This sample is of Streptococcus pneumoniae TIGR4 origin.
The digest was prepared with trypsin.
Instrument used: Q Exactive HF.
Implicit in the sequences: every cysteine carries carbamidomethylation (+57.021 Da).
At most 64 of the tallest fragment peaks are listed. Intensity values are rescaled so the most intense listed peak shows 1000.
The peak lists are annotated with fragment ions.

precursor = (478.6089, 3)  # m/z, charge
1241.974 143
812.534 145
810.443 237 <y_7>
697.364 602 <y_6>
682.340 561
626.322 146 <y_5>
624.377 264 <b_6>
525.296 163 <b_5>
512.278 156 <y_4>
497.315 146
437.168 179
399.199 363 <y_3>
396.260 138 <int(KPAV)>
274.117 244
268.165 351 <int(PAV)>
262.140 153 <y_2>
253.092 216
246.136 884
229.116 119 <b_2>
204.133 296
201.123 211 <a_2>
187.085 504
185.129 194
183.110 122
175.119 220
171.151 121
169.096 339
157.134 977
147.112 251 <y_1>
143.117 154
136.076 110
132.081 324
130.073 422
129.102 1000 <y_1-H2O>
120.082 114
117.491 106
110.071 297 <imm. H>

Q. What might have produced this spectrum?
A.
1) VEKPAVIANLHDK (prob. 99%)

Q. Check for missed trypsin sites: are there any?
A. Zero.

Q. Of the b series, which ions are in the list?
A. b2, b5 and b6.

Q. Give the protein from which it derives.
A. Oligopeptide transport ATP-binding protein AmiE (amiE, P0A2U8), residues 331 to 343.

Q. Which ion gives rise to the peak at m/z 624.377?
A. Ion: b_6. m/z: 624.377. Corresponds to the first 6 residues (VEKPAV), charge 1+.